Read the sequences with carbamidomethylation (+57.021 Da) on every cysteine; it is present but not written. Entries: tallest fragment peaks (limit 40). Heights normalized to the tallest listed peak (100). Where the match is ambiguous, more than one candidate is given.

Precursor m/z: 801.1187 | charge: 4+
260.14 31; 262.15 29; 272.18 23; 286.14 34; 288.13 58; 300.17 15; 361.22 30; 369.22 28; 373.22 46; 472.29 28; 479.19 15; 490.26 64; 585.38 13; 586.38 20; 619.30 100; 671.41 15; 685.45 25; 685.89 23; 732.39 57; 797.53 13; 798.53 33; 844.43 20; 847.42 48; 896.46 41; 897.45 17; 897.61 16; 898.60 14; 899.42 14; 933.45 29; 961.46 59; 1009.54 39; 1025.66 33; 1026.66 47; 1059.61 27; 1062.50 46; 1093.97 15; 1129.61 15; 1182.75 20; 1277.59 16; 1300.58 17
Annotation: y5 at 619.30 | y4 at 490.26 | y8 at 961.46 | y6 at 732.39 | y7 at 847.42 | y9 at 1062.50 | b3-H2O at 286.14 | y3 at 361.22 | y2 at 262.15 | y11 at 1277.59
Ranked matches:
1) TTTWIWNLHADAHDFDSQTNDLEEVSR [0.90]
Calculated mass: 3200.4435 Da | Bond coverage: 9 of 26 | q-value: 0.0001 | Neutral mass: 3200.446 Da | Residues whose order the peaks leave open: T1-D16, S17-Q18, S26-R27

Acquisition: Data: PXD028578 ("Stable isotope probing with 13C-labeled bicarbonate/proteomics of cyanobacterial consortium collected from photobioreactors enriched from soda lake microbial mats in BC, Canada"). Proteolytic enzyme: trypsin. Spectra were recorded on Q Exactive using HCD fragmentation.